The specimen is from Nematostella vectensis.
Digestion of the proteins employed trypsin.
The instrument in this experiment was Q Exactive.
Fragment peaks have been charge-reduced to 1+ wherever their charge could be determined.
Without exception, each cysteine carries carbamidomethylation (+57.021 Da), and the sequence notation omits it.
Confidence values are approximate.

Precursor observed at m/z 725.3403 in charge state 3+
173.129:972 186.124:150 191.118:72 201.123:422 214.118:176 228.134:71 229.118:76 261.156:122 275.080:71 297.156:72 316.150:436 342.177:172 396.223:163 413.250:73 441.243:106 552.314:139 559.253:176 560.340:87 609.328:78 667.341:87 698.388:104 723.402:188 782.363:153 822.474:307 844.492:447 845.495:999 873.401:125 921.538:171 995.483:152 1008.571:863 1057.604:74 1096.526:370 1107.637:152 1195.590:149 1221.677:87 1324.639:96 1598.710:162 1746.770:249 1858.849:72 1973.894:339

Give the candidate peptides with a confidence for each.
{"SLDLFNCEVTNVDDYKNK": "99%"}

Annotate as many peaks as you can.
a2: 173.129
b3: 316.150
b2: 201.123
y9: 1096.526
y16: 1973.894
internal-NV: 214.118
y13: 1598.710
y6: 782.363
y8: 995.483
internal-NV-CO: 186.124
y10: 1195.590
y4: 552.314
y14++: 873.401
y2: 261.156
y11: 1324.639
y5: 667.341
internal-LD: 229.118
y15: 1858.849
internal-NC: 275.080

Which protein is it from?
Acidic leucine-rich nuclear phosphoprotein 32 family member A (NEMVEDRAFT_v1g104042, A7S469), residues 112 to 129.

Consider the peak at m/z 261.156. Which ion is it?
m/z 261.156 is y2: the last 2 residues (NK), charge 1+.

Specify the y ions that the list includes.
y2, y4, y5, y6, y8, y9, y10, y11, y13, y14, y15 and y16.

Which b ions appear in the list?
b2 and b3.